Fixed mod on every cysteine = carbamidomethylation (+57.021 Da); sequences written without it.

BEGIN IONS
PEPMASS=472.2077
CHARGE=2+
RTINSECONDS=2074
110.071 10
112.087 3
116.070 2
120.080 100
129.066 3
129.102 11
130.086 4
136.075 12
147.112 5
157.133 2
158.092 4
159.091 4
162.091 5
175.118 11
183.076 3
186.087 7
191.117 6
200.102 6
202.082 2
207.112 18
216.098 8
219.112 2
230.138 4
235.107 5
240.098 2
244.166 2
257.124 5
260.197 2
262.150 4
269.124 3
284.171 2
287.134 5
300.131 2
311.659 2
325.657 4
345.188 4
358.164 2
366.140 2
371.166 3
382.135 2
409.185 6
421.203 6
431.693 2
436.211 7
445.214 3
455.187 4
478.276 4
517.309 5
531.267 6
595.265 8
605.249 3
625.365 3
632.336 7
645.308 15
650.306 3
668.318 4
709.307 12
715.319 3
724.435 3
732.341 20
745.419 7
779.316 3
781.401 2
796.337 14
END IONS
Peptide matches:
#1 FSNWM(ox)SR, 0.99
Modifications: oxidation on M5
Formula: C41H58N12O12S
Monoisotopic mass: 942.4018 Da
Matched intensity: 55%
From protein: (rape) hypothetical protein (BnaC09g14950D, A0A078GZH0)
Precursor neutral mass: 942.401 Da
Order not fixed by the main ion series: none
Labelled peaks:
y1	175.12
y2	262.15
y3	409.19
y4	595.27
y5	709.31
y6	796.34
b2	235.11
y1-NH3	158.09
y3-CH4SO	345.19
y4-CH4SO	531.27
y5-CH4SO	645.31
y6-CH4SO	732.34
y6-NH3	779.32
a2	207.11
int(SN)	202.08
imm(R-NH3)	112.09
imm(F)	120.08
imm(W)	159.09

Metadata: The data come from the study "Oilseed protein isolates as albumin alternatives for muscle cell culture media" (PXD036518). Sample details: organism: Brassica napus; material: rapeseed protein isolate; extract: alkaline extraction, acid precipitation, soluble at pH 7.2, ultrafiltration 3 kDa. The digesting enzyme was trypsin. Which instrument and fragmentation? Orbitrap Exploris 480 and HCD.